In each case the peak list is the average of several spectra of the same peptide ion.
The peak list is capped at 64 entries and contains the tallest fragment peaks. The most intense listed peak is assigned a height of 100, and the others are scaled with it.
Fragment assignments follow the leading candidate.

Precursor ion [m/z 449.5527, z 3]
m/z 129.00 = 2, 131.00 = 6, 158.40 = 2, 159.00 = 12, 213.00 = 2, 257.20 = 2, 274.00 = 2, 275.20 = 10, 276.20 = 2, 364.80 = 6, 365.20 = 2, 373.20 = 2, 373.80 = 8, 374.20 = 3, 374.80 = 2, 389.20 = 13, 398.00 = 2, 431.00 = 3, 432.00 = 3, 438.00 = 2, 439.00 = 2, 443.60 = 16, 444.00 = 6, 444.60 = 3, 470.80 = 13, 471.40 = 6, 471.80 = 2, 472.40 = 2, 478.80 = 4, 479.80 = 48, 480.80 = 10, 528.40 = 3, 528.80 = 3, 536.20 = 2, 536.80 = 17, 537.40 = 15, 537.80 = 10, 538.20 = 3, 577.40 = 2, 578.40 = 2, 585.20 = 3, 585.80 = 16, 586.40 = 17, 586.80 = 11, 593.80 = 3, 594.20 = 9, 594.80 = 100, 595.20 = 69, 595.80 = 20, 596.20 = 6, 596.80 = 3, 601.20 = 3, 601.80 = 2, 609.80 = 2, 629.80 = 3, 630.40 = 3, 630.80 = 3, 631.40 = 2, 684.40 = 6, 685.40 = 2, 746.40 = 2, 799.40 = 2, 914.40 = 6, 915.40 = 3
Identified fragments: [(275.20, "y2 +KK"), (746.40, "y6"), (373.80, "y6^2"), (479.80, "y8^2 +PD"), (537.40, "y9^2 +D"), (594.80, "y10^2 +D"), (630.40, "y11^2 +A"), (159.00, "b2 +SA"), (274.00, "b3 +D"), (389.20, "b4 +D"), (601.20, "b6 +PD"), (536.80, "b10^2"), (585.80, "y10-18^2"), (131.00, "a2"), (443.60, "precursor-18^3")]
Ranked matches:
1. SADDPDEKVDKK (0.99)
Calculated monoisotopic mass: 1345.6361 Da | Backbone bonds with an ion: 6 of 11 | Order not shown by the fragments: P5-D6, E7-D10

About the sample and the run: The sample derives from Danio rerio. The peptide ions were fragmented by CID. Fragment tolerance: 0.5 m/z.